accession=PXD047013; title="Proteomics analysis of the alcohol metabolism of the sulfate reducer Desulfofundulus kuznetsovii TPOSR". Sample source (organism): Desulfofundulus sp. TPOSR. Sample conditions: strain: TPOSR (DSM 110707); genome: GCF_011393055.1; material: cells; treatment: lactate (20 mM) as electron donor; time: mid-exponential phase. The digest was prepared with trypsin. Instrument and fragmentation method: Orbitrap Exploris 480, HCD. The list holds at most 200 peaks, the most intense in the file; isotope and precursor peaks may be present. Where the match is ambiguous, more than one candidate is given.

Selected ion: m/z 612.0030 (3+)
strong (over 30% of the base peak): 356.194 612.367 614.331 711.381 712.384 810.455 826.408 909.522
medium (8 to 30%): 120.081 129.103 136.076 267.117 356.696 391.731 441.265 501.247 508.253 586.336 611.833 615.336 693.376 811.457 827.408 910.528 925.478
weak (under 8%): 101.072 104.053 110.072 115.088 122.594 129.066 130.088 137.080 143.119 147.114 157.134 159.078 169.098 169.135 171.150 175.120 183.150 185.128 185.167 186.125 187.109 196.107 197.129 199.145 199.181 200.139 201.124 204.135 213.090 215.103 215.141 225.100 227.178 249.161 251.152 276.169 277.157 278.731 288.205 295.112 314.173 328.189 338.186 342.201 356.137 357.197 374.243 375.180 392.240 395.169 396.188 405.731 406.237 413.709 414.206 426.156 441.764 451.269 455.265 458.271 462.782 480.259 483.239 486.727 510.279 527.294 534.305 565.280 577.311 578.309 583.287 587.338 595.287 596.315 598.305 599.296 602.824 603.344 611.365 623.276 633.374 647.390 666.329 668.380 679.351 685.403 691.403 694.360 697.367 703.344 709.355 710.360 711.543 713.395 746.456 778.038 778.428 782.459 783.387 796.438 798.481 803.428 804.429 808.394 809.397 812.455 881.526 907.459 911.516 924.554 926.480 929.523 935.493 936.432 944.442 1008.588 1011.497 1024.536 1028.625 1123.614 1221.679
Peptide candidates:
1. YLSHLPVVVDP[Oxidation]SHGIGK, probability 60%
2. YLSHLPVVVDPSH[Oxidation]GIGK, probability 30%
The doubt is over which residue is modified.
Protein match: 3-deoxy-D-arabinoheptulosonate-7-phosphate synthase (SAMN02745219_02016, A0A1M6HH23)
Residues: 260-276
Measured neutral mass: 1832.987 Da
Fragment ions (top candidate): immonium H (110.07), y1-H2O (129.10), y1-NH3 (130.09), immonium Y (136.08), immonium Y iso1 (137.08), y1 (147.11), internal-PV-CO (169.14), internal-VV-CO (171.15), y2-H2O (186.13), y2-NH3 (187.11), internal-PV (197.13), internal-VV (199.15), internal-LS (201.12), y2 (204.14), internal-VD (215.10), internal-SH (225.10), a2 (249.16), internal-HL (251.15), b2 (277.16), internal-VVD (314.17), internal-LSH (338.19), b6²⁺ (356.19), b6²⁺ iso1 (356.70), b6²⁺ iso2 (357.20), y4 (374.24), internal-P[Oxidation]SHG (395.17), b7²⁺ (405.73), b7²⁺ iso1 (406.24), y8²⁺ (413.71), y8²⁺ iso1 (414.21), internal-LSHL (451.27), b8²⁺ (455.27), b4-H2O (483.24), b4 (501.25), internal-P[Oxidation]SHGI (508.25), a5 (586.34), a5 iso1 (587.34), b5-H2O (596.32), b5 (614.33), b5 iso1 (615.34), b6-H2O (693.38), y7-NH3 (694.36), b6 (711.38), b6 iso1 (712.38), a7 (782.46), y8-H2O (808.39), y8-H2O iso1 (809.40), b7 (810.46), b7 iso1 (811.46), b7 iso2 (812.46), y8 (826.41), y8 iso1 (827.41), a8 (881.53), y9-H2O (907.46), b8 (909.52), b8 iso1 (910.53), y9 (925.48), y9 iso1 (926.48), b9 (1008.59), y10 (1024.54), b10 (1123.61)